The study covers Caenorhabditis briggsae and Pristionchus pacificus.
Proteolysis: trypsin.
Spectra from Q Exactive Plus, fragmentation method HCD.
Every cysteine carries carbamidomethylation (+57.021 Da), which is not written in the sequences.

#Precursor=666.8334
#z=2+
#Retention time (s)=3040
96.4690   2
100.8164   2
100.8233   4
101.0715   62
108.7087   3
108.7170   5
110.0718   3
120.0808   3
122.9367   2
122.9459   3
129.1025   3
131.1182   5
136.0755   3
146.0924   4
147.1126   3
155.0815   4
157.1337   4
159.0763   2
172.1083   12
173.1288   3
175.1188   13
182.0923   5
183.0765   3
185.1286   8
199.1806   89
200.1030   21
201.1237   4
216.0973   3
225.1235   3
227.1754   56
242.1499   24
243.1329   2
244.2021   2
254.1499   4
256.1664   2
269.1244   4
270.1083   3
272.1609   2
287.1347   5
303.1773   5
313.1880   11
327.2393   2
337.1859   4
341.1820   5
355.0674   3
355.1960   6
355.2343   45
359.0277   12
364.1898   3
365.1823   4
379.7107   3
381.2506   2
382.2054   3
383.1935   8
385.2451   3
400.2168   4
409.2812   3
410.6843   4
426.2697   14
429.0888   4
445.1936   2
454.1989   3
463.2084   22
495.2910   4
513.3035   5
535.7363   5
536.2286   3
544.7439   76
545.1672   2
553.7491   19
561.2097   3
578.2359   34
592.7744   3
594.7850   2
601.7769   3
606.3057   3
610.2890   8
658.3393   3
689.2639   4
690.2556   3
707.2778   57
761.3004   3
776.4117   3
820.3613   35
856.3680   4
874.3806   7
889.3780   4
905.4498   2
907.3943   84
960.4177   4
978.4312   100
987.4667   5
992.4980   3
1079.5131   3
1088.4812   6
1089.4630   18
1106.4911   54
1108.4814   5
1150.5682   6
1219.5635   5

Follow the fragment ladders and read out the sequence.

The neutral mass calculated from the precursor m/z 666.8334 and charge 2+ is 1331.652 Da.

The y series is read from the C-terminus and starts from water plus a proton (19.018):
y1 175.1188: +156.1010 = R
y2 303.1773: +128.0585 = Q
y3 463.2084: +160.0311 = C(+57.02)
y4 578.2359: +115.0275 = D
y5 707.2778: +129.0419 = E
y6 820.3613: +113.0835 = L/I
y7 907.3943: +87.0330 = S
y8 978.4312: +71.0369 = A
y9 1106.4911: +128.0599 = Q
y10 1219.5635: +113.0724 = L/I
Delta mass, final y ion to intact peptide (MH+): 113.10 = L/I

b series, read from the N-terminus, starting from a proton (1.007):
b2 227.1754: +226.1681 = possibly L/I + L/I
b3 355.2343: +128.0589 = Q
b4 426.2697: +71.0354 = A
b5 513.3035: +87.0338 = S

Calculated mass 1331.650 Da; matched peptide ILQASLEDCQR. The mass differences alone cannot distinguish L from I.

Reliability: 0.99
Interpreted peaks: imm. Q 101.0715, internal AS 159.0763, internal QA-CO 172.1083, internal SL-CO 173.1288, y(1) 175.1188, a(2) 199.1806, internal QA 200.1030, internal SL 201.1237, internal LE-H2O 225.1235, b(2) 227.1754, internal LQ 242.1499, internal LE 243.1329, internal ASL-H2O 254.1499, internal QAS-H2O 269.1244, internal ASL 272.1609, internal QAS 287.1347, y(2) 303.1773, internal LQA 313.1880, a(3) 327.2393, b(3) 355.2343, internal LQAS 400.2168, y(6)++ 410.6843, b(4) 426.2697, y(7)-H2O++ 445.1936, y(7)++ 454.1989, y(3) 463.2084, b(5)-H2O 495.2910, b(5) 513.3035, y(9)-H2O++ 544.7439, y(9)++ 553.7491, y(4)-NH3 561.2097, y(4) 578.2359, y(10)-NH3++ 601.7769, y(10)++ 610.2890, y(5)-H2O 689.2639, y(5)-NH3 690.2556, y(5) 707.2778, y(6) 820.3613, y(7)-H2O 889.3780, y(7) 907.3943, y(8)-H2O 960.4177, y(8) 978.4312, y(9)-H2O 1088.4812, y(9)-NH3 1089.4630, y(9) 1106.4911, y(10) 1219.5635